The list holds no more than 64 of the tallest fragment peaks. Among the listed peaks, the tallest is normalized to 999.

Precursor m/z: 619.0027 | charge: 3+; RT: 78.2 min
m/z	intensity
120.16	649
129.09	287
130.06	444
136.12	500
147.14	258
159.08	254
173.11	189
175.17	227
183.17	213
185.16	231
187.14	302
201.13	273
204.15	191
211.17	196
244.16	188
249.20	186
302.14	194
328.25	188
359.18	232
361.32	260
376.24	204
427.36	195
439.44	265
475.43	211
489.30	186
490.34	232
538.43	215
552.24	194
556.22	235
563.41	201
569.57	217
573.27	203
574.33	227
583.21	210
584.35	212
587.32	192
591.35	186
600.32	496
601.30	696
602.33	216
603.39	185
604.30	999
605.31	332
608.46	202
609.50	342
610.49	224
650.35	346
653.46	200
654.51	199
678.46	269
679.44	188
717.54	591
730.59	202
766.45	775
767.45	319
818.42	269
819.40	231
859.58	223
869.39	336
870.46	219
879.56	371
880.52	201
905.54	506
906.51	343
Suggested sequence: LPLIDVDLASTINEWR - 99%
PTMs: none | Error: -1.3 ppm | Matched intensity: 33% | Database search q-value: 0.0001 | Protein's organism: Exaiptasia diaphana
What each peak is: imm W = 159.08 | y1 = 175.17 | a2 = 183.17 | b2 = 211.17 | y5^2 = 359.18 | y2 = 361.32 | y3 = 490.34 | y4-NH3 = 587.32 | y4 = 604.30 | y4+i = 605.31 | y5 = 717.54 | b7 or y13^2 = 766.45 | y6 = 818.42 | b8 = 879.56 | b8+i = 880.52 | y7 = 905.54 | y7+i = 906.51

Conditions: The sample was obtained from Exaiptasia diaphana. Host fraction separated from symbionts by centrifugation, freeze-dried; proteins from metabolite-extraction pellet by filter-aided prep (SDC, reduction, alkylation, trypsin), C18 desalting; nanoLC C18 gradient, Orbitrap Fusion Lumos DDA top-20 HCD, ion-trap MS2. Experimental condition: material: host tissue fraction (symbionts removed). Peptides were produced with trypsin as the protease. The measurements used Orbitrap Fusion Lumos as the mass spectrometer and HCD for fragmentation. Fragment tolerance: 0.5 m/z.